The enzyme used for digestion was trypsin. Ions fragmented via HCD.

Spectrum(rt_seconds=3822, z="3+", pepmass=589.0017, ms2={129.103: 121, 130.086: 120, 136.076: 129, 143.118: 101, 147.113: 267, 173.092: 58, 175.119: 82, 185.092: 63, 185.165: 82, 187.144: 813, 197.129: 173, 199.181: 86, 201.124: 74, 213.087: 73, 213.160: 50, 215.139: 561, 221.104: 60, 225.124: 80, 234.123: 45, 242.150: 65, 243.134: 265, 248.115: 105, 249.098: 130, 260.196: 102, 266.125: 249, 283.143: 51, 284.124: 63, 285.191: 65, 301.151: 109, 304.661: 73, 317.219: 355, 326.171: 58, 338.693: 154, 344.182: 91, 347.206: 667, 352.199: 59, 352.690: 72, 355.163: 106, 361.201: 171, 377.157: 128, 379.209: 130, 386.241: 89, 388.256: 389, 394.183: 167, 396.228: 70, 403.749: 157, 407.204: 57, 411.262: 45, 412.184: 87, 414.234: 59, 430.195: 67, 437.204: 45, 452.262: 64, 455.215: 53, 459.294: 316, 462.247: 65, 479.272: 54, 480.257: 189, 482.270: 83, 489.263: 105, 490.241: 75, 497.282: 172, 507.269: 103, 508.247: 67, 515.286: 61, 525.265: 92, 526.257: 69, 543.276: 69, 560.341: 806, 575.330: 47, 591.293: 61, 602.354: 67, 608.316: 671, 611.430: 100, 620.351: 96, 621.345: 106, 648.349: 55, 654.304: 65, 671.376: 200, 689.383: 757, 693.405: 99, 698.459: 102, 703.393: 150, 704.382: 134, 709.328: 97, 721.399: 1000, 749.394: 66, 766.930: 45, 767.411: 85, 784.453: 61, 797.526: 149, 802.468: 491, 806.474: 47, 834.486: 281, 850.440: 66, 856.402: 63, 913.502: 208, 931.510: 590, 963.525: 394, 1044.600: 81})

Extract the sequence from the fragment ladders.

Since the precursor at m/z 589.0017 has charge 3+, its neutral mass is 1763.983 Da.

y series, read from the C-terminus, beginning at water plus a proton (19.018):
y1 147.113: +128.095 = K
y2 260.196: +113.083 = L/I
y3 317.219: +57.023 = G
y4 388.256: +71.037 = A
y5 459.294: +71.038 = A
y6 560.341: +101.047 = T
y7 689.383: +129.042 = E
y8 802.468: +113.085 = L/I
y9 931.510: +129.042 = E
y10 1044.600: +113.090 = L/I
From the end of the y ladder to the whole peptide (MH+): 720.39 = an open gap

For the b series, read from the N-terminus and start from a proton (1.007):
b2 215.139: +214.132 = a gap that could be L/I + T
b4 480.257: +265.118 = a gap that could be H + Q
b5 608.316: +128.059 = Q
b6 721.399: +113.083 = L/I
b7 834.486: +113.087 = L/I
b8 963.525: +129.039 = E

These singly charged ions give only part of the sequence: {214.132}{265.118}QLLELETAAGLK. L is written for L/I.

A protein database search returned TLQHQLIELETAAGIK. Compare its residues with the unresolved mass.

TL weighs 214.132, for the gap of 214.132.
QH weighs 265.117, for the gap of 265.118.
Whole peptide: calculated 1763.978 Da, measured 1763.983.

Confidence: 0.99
Peak assignments:
y1-H2O: 129.103
y1-NH3: 130.086
y1: 147.113
TA internal: 173.092
a2: 187.144
b2-H2O: 197.129
b2: 215.139
IE-H2O internal: 225.124
LQ internal: 242.150
IE internal: 243.134
y2: 260.196
QH internal: 266.125
TAAG internal: 301.151
b5²⁺: 304.661
y3: 317.219
b3-NH3: 326.171
LET internal: 344.182
b6-H2O²⁺: 352.199
b6-NH3²⁺: 352.690
b6²⁺: 361.201
LQH internal: 379.209
y4: 388.256
QHQ internal: 394.183
a4: 452.262
y5: 459.294
b4-H2O: 462.247
b4: 480.257
b8²⁺: 482.270
LQHQ internal: 507.269
y6: 560.341
b5-NH3: 591.293
b5: 608.316
y7-H2O: 671.376
y7: 689.383
a6: 693.405
b6-H2O: 703.393
b6: 721.399
y14-H2O²⁺: 766.930
y14-NH3²⁺: 767.411
y8-H2O: 784.453
y8: 802.468
b7: 834.486
y9-H2O: 913.502
y9: 931.510
b8: 963.525
y10: 1044.600